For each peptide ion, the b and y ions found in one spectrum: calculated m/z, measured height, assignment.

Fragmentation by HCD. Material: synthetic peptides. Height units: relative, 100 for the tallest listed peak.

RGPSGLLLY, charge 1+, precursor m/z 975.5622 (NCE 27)
182.081 (11) <y1>
214.130 (8) <b2>
398.215 (14) <b4>
455.236 (14) <b5>
568.320 (15) <b6>
681.404 (24) <b7>
762.440 (10) <y7>
794.488 (100) <b8>
819.461 (38) <y8>

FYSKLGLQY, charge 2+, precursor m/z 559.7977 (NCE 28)
182.081 (21) <y1>
310.140 (7) <y2>
311.139 (20) <b2>
398.171 (3) <b3>
404.732 (1) <y7^2>
405.231 (1) <b7^2>
469.261 (3) <b8^2>
480.245 (1) <y4>
486.263 (1) <y8^2>
526.266 (1) <b4>
593.329 (5) <y5>
639.350 (3) <b5>
696.372 (3) <b6>
721.424 (8) <y6>
808.456 (100) <y7>
809.456 (42) <b7>
937.514 (10) <b8>
971.520 (20) <y8>

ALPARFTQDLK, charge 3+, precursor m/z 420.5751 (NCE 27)
147.113 (11) <y1>
185.128 (11) <b2>
260.197 (31) <y2>
375.224 (1) <y3>
489.772 (7) <y8^2>
538.298 (100) <y9^2>

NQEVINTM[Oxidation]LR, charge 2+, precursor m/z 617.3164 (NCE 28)
175.119 (10) <y1>
243.109 (100) <b2>
288.203 (6) <y2>
372.151 (74) <b3>
382.210 (2) <y6^2>
435.238 (7) <y3>
471.220 (30) <b4>
536.286 (16) <y4>
560.295 (3) <y9^2>
584.304 (4) <b5>
650.329 (57) <y5>
763.413 (81) <y6>
862.482 (47) <y7>
991.524 (59) <y8>

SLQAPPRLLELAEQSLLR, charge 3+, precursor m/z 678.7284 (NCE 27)
175.119 (4) <y1>
201.123 (15) <b2>
288.203 (3) <y2>
329.182 (20) <b3>
400.219 (11) <b4>
401.287 (1) <y3>
408.732 (1) <y7^2>
465.274 (2) <y8^2>
488.319 (6) <y4>
488.801 (2) <b9^2>
553.322 (5) <b10^2>
609.864 (5) <b11^2>
616.378 (11) <y5>
645.382 (3) <b12^2>
745.420 (15) <y6>
769.457 (3) <y13^2>
816.457 (11) <y7>
817.449 (6) <b15^2>
817.983 (100) <y14^2>
853.502 (73) <y15^2>
863.510 (1) <b8>
917.531 (47) <y16^2>
929.541 (5) <y8>
930.533 (2) <b17^2>
976.594 (2) <b9>
1058.584 (5) <y9>
1105.636 (5) <b10>
1218.720 (2) <b11>